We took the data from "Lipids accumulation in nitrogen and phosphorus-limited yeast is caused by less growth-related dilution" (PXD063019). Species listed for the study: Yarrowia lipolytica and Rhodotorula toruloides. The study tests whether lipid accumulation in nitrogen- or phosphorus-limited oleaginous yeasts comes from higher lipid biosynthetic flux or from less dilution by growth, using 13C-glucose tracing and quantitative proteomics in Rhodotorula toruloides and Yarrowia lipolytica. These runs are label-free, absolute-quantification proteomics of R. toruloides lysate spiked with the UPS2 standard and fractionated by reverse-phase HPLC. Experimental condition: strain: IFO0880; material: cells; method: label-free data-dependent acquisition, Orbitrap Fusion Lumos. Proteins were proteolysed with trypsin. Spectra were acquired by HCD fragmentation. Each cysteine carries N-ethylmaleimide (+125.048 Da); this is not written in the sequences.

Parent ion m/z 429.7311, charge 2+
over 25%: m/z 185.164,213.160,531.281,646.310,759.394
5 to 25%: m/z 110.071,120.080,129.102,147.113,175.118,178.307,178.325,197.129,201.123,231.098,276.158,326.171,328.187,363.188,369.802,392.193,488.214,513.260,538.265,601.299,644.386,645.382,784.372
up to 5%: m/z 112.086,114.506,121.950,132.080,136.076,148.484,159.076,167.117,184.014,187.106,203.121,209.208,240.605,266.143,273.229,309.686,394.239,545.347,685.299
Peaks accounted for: y1 at 147.113, y2 at 276.158, y3 at 363.188, y5 at 531.281, y5++ at 266.143, y6 at 646.310, y7 at 759.394, b2 at 213.160, b3 at 328.187, y1-H2O at 129.102, y5-H2O at 513.260, a2 at 185.164, internal-AS at 159.076, internal-IDP at 326.171
Best candidate: VIDPASEK
Match probability: 50%
Not ruled out: VLDPASEK - 50%
Mass alone cannot separate the I and L versions.
Neutral mass: 857.448 Da